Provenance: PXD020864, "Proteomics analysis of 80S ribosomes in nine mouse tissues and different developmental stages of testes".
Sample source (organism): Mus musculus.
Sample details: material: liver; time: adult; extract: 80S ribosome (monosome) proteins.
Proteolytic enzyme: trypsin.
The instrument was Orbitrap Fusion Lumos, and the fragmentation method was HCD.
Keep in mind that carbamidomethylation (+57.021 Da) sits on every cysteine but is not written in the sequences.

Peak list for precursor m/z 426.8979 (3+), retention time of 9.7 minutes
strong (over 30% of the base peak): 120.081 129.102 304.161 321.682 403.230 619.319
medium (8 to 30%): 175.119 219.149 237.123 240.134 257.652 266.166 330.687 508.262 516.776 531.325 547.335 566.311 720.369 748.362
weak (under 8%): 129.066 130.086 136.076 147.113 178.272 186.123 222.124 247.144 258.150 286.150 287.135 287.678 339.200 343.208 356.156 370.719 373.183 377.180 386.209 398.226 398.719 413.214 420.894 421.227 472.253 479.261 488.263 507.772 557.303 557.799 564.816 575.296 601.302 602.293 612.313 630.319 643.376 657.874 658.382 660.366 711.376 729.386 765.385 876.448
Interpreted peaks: 120.08 is immonium F | 175.12 is y1 | 219.15 is a2 | 247.14 is b2 | 257.65 is y4-NH3²⁺ | 266.17 is y4²⁺ | 286.15 is y2-H2O | 287.14 is y2-NH3 | 304.16 is y2 | 321.68 is y5-H2O²⁺ | 330.69 is y5²⁺ | 373.18 is int RTD | 403.23 is y3 | 420.89 is p-H2O³⁺ | 421.23 is p-NH3³⁺ | 472.25 is int VRTD | 479.26 is b8-H2O²⁺ | 488.26 is b8²⁺ | 507.77 is y8-H2O²⁺ | 508.26 is y8-NH3²⁺ | 516.78 is y8²⁺ | 531.33 is y4 | 557.30 is y9-H2O²⁺ | 557.80 is y9-NH3²⁺ | 566.31 is y9²⁺ | 602.29 is b5-NH3 | 619.32 is b5 | 660.37 is y5 | 720.37 is a6 | 748.36 is b6
Ranking: {"FVRTDEKVER": "99%"}
Mods: none
Chemical formula: C55H91N17O18
Theoretical neutral mass: 1277.6728 Da
Error: -0.7 ppm
Intensity explained: 72%
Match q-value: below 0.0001
Protein's organism: Mus musculus
Measured neutral mass: 1277.672 Da
Order taken from the database: R3-D5